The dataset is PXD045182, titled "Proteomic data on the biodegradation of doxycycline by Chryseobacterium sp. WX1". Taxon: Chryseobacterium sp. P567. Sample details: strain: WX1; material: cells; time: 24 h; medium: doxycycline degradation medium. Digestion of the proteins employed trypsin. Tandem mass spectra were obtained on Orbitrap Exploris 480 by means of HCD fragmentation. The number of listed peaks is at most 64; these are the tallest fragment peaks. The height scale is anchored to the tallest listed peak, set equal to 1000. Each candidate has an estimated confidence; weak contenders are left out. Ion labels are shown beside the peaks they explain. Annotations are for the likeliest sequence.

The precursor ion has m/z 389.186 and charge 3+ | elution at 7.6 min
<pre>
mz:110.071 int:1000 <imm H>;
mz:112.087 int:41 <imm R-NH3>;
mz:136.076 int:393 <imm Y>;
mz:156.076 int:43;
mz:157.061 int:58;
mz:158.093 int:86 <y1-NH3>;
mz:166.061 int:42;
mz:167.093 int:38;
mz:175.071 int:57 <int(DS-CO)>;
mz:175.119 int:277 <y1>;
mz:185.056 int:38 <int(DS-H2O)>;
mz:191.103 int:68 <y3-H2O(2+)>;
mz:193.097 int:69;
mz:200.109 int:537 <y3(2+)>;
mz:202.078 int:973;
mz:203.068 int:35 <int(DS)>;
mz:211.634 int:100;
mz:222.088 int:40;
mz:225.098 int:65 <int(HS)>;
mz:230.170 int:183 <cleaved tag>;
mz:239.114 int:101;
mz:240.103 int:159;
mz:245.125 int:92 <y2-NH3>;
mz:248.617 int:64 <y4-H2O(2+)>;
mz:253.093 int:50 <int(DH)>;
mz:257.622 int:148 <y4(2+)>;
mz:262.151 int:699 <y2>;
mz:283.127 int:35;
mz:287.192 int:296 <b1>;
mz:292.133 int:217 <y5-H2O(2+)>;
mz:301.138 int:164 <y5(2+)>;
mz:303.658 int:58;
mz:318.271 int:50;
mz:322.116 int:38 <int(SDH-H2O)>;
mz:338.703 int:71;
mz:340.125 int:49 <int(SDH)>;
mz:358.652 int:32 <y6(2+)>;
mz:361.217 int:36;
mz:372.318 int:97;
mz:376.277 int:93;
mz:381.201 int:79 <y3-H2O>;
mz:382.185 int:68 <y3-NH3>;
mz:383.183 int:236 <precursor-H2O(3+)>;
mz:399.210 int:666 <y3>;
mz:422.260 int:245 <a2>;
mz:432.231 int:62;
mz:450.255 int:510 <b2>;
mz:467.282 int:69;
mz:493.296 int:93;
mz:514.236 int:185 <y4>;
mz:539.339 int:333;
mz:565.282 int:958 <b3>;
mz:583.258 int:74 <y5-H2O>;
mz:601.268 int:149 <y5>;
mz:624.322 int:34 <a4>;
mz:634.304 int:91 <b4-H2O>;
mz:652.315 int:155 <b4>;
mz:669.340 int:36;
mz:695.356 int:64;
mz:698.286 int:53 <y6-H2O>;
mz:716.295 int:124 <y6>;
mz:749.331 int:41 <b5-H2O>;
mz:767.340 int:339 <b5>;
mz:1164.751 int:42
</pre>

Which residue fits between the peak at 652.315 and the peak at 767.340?
They sit 115.025 apart, and that matches aspartate (D) (residue mass 115.027).

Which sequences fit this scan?
(+229.16)-GYDSDHSR
Certainty: 0.99

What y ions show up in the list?
y1, y2, y3, y4, y5 and y6.

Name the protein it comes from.
methylmalonyl-CoA mutase (AOB46_09820, A0A0N0ZUX3, Chryseobacterium indologenes), residues 109 to 116 (not unique: other genes encoding it, 1).